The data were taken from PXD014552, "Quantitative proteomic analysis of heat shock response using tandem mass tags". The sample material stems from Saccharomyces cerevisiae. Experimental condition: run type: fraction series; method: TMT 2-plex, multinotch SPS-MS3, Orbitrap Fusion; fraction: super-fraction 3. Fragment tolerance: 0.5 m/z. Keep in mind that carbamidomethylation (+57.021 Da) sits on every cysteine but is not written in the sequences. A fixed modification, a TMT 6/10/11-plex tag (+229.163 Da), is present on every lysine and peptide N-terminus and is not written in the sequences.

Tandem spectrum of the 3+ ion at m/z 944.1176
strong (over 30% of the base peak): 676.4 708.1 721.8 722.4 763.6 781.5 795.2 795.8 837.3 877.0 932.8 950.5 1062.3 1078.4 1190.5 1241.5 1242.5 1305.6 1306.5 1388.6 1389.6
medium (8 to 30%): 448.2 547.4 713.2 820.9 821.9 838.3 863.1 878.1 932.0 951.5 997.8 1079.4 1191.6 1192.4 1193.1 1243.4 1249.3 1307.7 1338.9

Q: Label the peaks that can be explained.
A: y3 +LCR = 448.2; y5 +ME = 708.1; y6 +E = 837.3; y7 +L = 950.5; y8 +Q = 1078.4; y9 +Y = 1241.5; y10 +F = 1388.6; y11 2+ +H = 763.6; y12 2+ +D = 820.9; b3 +GFL = 547.4; b4 +E = 676.4; b9 = 1190.5; b10 +D = 1305.6; b11 2+ +H = 721.8; b12 2+ +F = 795.8; b13 2+ +Y = 877.0; b15 2+ +QL = 997.8; b16 2+ +E = 1062.3; b14-H2O 2+ = 932.0; y6 M+1 = 838.3; y7 M+1 = 951.5; y8 M+1 = 1079.4; b9 M+1 = 1191.6; y9 M+1 = 1242.5; b10 M+1 = 1306.5; y10 M+1 = 1389.6

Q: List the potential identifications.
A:
- GFLETGNLEDHFYQLEMELCR (confidence 99%)

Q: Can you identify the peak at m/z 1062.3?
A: mz=1062.3; ion=b16 2+; description=the first 16 residues (GFLETGNLEDHFYQLE), charge 2+

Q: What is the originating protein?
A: V-type proton ATPase subunit d (VMA6, P32366), residues 277 to 297.

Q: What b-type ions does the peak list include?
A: b3, b4, b9, b10, b11, b12, b13, b15 and b16.